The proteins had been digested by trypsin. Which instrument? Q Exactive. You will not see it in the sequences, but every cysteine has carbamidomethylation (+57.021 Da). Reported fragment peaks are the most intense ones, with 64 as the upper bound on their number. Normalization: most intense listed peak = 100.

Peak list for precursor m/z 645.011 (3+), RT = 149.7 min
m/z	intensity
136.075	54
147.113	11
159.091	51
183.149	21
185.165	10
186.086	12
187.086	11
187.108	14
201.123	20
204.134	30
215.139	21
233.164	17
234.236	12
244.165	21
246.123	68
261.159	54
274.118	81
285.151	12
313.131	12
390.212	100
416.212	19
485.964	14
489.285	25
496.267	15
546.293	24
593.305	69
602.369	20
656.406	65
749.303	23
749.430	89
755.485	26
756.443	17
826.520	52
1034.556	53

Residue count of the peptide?
Residues: 17.

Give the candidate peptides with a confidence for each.
SWITNSPIADVFIVWGK, 99%

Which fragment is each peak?
- 147.113: y1
- 204.134: y2
- 390.212: y3
- 489.285: y4
- 602.369: y5
- 749.430: y6
- 1034.556: y9
- 274.118: b2
- 187.108: y2-NH3
- 246.123: a2
- 215.139: internal IT
- 233.164: internal FI-CO
- 261.159: internal FI
- 416.212: internal ITNS
- 159.091: immonium W

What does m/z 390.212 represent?
m/z 390.212 is y3: the last 3 residues (WGK), charge 1+.

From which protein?
glutaryl-CoA dehydrogenase (ETF) (MEDL_34585, A0A8S3SK48), residues 209 to 225 (not unique: other genes encoding it, 2).